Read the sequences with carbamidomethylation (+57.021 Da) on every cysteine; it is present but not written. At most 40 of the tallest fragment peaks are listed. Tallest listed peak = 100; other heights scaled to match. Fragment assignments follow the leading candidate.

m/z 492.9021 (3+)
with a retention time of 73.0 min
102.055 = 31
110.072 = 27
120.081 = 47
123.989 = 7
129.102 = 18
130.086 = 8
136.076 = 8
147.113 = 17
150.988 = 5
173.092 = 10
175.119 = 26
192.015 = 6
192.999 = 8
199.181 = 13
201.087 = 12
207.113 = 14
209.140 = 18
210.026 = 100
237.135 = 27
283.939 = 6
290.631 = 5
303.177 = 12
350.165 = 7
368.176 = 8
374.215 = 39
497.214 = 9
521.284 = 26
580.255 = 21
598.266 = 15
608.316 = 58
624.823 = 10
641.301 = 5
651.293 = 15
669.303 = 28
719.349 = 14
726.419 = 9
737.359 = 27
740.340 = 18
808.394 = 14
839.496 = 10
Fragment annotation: y5 = 608.32, imm(F) = 120.08, y3 = 374.22, imm(E) = 102.06, b6 = 669.30, b2 = 237.14, y6 = 737.36, imm(H) = 110.07, y4 = 521.28, y1 = 175.12, b5-18 = 580.26, a2 = 209.14, b7 = 740.34, b5 = 598.27, b6-18 = 651.29, y6-18 = 719.35, y7 = 808.39, internal-AE = 201.09, y2 = 303.18, internal-TA = 173.09, b4 = 497.21, b3 = 368.18, b3-18 = 350.17, b5-18^2+ = 290.63
Sequence: HVMETAAESFAQR - 0.99
Modified residues: none
Elemental formula: C62H97N19O21S
Backbone bonds with an ion: 11 of 12
Taxon: Leishmania tarentolae
Neutral mass: 1475.684 Da

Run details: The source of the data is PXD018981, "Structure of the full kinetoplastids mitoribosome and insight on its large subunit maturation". Species in the dataset: Leishmania tarentolae and Trypanosoma cruzi cruzi. Digestion was done with trypsin. Recorded with HCD fragmentation (instrument: Q Exactive).